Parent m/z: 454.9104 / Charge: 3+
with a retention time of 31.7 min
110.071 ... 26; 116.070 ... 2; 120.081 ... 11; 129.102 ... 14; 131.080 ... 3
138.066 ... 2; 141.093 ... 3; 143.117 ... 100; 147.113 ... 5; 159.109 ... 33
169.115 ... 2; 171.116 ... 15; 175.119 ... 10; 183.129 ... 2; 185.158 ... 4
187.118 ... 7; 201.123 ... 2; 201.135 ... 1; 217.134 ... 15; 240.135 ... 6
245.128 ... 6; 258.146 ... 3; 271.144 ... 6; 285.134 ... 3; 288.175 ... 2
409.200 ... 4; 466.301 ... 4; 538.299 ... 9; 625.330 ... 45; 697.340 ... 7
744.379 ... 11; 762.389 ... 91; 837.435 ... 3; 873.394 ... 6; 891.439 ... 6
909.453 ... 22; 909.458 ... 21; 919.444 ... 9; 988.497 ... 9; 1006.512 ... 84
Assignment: GISVPFHSSYLR
Estimated confidence: firm
Mods: none | Chemical formula: C63H95N17O17 | Monoisotopic mass: 1361.7092 Da | Precursor error: +0.1 ppm | Share of listed intensity explained: 77% | Bond coverage: 8 of 11 | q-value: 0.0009
Fragment assignments: y1 = 175.12, y4 = 538.30, y5 = 625.33, y6 = 762.39, y7 = 909.46, y8 = 1006.51, b2 = 171.12, b3 = 258.15, y6-H2O = 744.38, y7-H2O = 891.44, y8-H2O = 988.50, b3-H2O = 240.14, a2 = 143.12, internal-IS = 201.12, internal-PF-CO = 217.13, internal-PF = 245.13, internal-FH = 285.13, imm(H) = 110.07, imm(F) = 120.08

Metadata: Protease for the digest: trypsin.